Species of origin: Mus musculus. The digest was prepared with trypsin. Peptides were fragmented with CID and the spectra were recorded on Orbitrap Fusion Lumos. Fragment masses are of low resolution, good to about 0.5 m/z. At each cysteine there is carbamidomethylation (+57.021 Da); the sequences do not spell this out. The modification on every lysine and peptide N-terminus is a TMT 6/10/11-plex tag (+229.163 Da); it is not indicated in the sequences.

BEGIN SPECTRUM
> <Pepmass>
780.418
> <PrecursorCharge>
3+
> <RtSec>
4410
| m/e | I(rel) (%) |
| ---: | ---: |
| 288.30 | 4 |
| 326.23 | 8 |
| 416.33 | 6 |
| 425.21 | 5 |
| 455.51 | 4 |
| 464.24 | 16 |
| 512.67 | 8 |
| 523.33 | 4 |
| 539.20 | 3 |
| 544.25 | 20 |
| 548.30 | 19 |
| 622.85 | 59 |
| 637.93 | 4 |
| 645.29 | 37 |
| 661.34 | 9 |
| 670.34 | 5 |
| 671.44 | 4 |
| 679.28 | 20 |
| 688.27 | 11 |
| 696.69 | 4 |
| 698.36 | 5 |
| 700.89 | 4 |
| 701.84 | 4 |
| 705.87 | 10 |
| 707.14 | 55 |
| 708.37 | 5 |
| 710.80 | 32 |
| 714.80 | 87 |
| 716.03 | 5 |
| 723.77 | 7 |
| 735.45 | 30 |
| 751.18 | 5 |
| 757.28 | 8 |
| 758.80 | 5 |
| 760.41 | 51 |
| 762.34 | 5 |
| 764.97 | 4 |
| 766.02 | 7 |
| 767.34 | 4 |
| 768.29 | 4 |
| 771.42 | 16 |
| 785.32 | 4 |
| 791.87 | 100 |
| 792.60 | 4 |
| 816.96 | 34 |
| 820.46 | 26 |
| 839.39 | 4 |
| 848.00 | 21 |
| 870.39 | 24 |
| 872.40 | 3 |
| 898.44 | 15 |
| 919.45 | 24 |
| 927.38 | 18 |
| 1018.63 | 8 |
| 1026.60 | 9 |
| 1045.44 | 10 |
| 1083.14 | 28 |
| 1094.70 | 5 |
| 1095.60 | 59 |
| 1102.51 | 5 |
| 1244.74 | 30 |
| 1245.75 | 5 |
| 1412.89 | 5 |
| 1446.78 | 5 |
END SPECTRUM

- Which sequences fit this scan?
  {"TGPCPQGPAPEVVIYQQLR": "99%"}

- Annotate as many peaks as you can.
  1095.60 → b9+
622.85 → y10++
707.14 → y12++
760.41 → b13++
645.29 → b4+
816.96 → b14++
710.80 → b12++
735.45 → y13++
1244.74 → y10+
1083.14 → b18++
820.46 → y6+
870.39 → b6+
919.45 → y7+
848.00 → y15++
544.25 → y4+
548.30 → b9++
927.38 → b7+
464.24 → b7++
898.44 → b15++
661.34 → b11++
1026.60 → b17++
512.67 → b8++
1018.63 → y8+
416.33 → y3+
1245.75 → y10+ 13C
1412.89 → y12+
288.30 → y2+
539.20 → b9-H2O++

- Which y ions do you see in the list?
  y2, y3, y4, y6, y7, y8, y10, y12, y13 and y15.